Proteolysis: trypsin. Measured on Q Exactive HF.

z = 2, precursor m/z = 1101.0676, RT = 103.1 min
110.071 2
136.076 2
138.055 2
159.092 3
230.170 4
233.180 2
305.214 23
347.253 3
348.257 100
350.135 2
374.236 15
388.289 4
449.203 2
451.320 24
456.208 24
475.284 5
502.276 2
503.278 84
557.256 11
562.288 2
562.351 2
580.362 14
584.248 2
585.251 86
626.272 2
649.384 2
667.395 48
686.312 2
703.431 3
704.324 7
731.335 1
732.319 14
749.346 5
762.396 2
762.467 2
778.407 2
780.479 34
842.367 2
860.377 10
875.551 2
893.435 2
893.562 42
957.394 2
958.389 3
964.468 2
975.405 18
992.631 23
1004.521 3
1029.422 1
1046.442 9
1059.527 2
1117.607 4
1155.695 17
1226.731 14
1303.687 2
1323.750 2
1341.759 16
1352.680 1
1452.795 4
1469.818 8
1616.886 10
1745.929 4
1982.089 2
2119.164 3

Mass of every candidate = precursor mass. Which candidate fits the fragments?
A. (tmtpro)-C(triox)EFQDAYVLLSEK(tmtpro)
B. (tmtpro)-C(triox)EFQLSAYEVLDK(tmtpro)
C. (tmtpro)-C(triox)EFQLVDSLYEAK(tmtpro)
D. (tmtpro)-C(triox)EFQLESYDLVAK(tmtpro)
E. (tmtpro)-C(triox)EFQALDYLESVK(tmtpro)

Option A: (tmtpro)-C(triox)EFQDAYVLLSEK(tmtpro). A count of matched b and y ions gives 18 for A, 9 for B, 9 for C, 9 for D and 9 for E.

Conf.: 0.90
Fragment matches:
136.08	imm(Y)
305.21	tag ion
350.14	internal-DAY
449.20	internal-DAYV
451.32	y(1)
456.21	b(1)
557.26	a(2)
562.35	y(2)-H2O
580.36	y(2)
585.25	b(2)
649.38	y(3)-H2O
667.40	y(3)
704.32	a(3)
732.32	b(3)
762.47	y(4)-H2O
780.48	y(4)
842.37	b(4)-H2O
860.38	b(4)
875.55	y(5)-H2O
893.56	y(5)
957.39	b(5)-H2O
975.41	b(5)
992.63	y(6)
1029.42	b(6)-NH3
1046.44	b(6)
1155.70	y(7)
1226.73	y(8)
1323.75	y(9)-H2O
1341.76	y(9)
1452.80	y(10)-NH3
1469.82	y(10)
1616.89	y(11)
1745.93	y(12)